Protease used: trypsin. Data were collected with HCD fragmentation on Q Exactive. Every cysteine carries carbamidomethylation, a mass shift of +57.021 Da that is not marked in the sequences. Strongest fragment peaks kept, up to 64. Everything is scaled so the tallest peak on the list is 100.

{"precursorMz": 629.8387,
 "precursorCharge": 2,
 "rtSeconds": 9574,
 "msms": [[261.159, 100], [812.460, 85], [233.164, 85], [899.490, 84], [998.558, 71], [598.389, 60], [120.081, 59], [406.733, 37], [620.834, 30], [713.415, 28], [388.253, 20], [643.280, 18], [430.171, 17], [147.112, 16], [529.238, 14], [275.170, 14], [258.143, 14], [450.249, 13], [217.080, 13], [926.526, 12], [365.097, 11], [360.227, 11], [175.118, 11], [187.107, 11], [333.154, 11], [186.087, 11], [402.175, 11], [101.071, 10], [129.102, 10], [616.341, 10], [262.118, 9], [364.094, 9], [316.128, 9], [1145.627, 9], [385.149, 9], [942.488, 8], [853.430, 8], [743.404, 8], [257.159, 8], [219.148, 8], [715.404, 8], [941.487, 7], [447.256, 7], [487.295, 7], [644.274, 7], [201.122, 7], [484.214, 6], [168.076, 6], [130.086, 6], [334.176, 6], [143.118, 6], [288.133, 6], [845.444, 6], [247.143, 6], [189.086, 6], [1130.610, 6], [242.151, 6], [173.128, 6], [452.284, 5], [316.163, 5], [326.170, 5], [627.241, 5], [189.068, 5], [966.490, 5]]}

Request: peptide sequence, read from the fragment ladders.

A precursor at m/z 629.8387 with charge 2+ means a neutral mass of 1257.663 Da.

The y ladder begins at 19.018 (water plus a proton) and is read from the C-terminus:
y1 147.112: +128.094 = K
y2 275.170: +128.058 = Q
y3 388.253: +113.083 = L/I
y5 598.389: +210.136 = maybe L/I + P; order not shown
y6 713.415: +115.026 = D
y8 926.526: +213.111 = maybe G + R, or N + V; order not shown
y10 1130.610: +204.084 = maybe F + G; order not shown
Intact peptide (MH+) less the final y ion: 128.06 = Q

b series | from N-terminus | start H+ (1.007):
b2 186.087: +185.080 = maybe A + N, or G + Q; order not shown
b3 333.154: +147.067 = F

The complement of y 1130.610 lies 57.02 from b 186.087: G

Putting the steps together: QGF[gap 213.111]D[gap 210.136]LQK. This is not a full sequence. L = Leu or Ile.

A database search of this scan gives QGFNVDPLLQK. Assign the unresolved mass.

Gap 213.111 -> NV (213.111)
Gap 210.136 -> PL (210.137)
The whole peptide comes to 1257.672 Da, against 1257.663 measured.

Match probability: 90%
Peak annotations: 147.112 y1 +K, 275.170 y2 +Q, 388.253 y3 +L, 598.389 y5 +PL, 713.415 y6 +D, 926.526 y8 +NV, 1130.610 y10 +GF, 186.087 b2 +QG, 333.154 b3 +F, 129.102 y1-18, 130.086 y1-17, 257.159 y2-18, 258.143 y2-17, 168.076 b2-18, 316.128 b3-17, 430.171 b4-17, 529.238 b5-17, 643.280 b6-18, 966.490 b9-18, 101.071 a1, 620.834 precursor-18(2+), 326.170 internal-DPL, 452.284 internal-PLLQ, 120.081 imm F